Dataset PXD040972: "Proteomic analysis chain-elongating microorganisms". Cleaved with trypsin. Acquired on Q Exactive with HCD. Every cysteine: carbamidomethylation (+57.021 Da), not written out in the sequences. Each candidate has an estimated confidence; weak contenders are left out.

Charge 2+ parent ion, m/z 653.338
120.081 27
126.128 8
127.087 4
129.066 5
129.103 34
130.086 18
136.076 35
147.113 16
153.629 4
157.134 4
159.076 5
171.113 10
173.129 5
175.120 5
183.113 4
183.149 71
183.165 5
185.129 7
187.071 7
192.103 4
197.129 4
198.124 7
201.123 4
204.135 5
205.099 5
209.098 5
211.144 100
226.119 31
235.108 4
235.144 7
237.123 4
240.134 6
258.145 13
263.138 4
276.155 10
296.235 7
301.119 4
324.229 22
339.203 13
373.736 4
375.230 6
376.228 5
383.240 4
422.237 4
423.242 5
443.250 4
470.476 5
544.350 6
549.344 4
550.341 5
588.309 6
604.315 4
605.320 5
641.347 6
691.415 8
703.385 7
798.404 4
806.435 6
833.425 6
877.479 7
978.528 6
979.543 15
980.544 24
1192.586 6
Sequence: IGEEAN(deam)FGGLLGK
How sure: 95%
Elemental formula: C58H92N14O20 | Share of listed intensity explained: 20% | Cleavages seen: 8 of 12 | Order not fixed by the main ion series: G8-L11
Labelled peaks: 147.113 = y1+ +K, 204.135 = y2+ +G, 544.350 = y6+, 691.415 = y7+ +F, 806.435 = y8+ +N(deam), 877.479 = y9+ +A, 1192.586 = y12+ +GEE, 171.113 = b2+ +IG, 129.103 = y1-H2O+, 130.086 = y1-NH3+, 120.081 = imm F